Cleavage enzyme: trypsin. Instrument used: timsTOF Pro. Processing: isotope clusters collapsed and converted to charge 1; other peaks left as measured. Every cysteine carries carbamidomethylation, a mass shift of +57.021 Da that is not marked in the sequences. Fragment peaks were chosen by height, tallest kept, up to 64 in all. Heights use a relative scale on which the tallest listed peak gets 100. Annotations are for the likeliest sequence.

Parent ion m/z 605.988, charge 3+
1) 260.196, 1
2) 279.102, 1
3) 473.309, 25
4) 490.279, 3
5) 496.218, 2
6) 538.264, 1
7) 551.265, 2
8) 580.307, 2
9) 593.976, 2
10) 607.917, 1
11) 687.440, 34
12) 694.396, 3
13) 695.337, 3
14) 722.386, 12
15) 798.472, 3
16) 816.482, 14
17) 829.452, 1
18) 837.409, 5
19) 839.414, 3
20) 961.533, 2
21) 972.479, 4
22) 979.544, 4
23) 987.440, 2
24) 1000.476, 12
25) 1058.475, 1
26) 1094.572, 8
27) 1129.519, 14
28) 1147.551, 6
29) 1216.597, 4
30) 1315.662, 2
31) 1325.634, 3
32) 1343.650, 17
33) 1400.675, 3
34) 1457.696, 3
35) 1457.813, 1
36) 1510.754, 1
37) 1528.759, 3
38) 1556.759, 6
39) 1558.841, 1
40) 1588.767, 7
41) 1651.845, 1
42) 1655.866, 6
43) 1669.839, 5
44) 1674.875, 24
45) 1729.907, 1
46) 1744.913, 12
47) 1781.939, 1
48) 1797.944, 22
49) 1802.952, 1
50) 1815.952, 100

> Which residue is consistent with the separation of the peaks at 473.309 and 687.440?
Peak-to-peak difference 214.131; matches lysine (K) with hydroxyisobutyrylation, residue mass 214.132.

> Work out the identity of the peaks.
m/z 1815.952: prec
m/z 687.440: y6
m/z 473.309: y5
m/z 1343.650: b11
m/z 1129.519: b10
m/z 816.482: y7
m/z 722.386: b7
m/z 1744.913: y15
m/z 1000.476: b9
m/z 1094.572: y9
m/z 1556.759: b14
m/z 1655.866: y14-H2O
m/z 837.409: b8
m/z 1669.839: b15
m/z 972.479: a9
m/z 979.544: y8
m/z 1457.696: b13
m/z 1528.759: a14
m/z 1325.634: b11-H2O
m/z 1400.675: b12
m/z 490.279: y8 2+
m/z 798.472: y7-H2O
m/z 961.533: y8-H2O
m/z 1315.662: a11
m/z 496.218: b5
m/z 260.196: y2
m/z 1558.841: y13
m/z 1651.845: b15-H2O
m/z 1457.813: y12

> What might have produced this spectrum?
{"AADTHLIDYEK[hydroxyisobutyryl]GGVLK": 0.90}

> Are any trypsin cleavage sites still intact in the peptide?
No, none.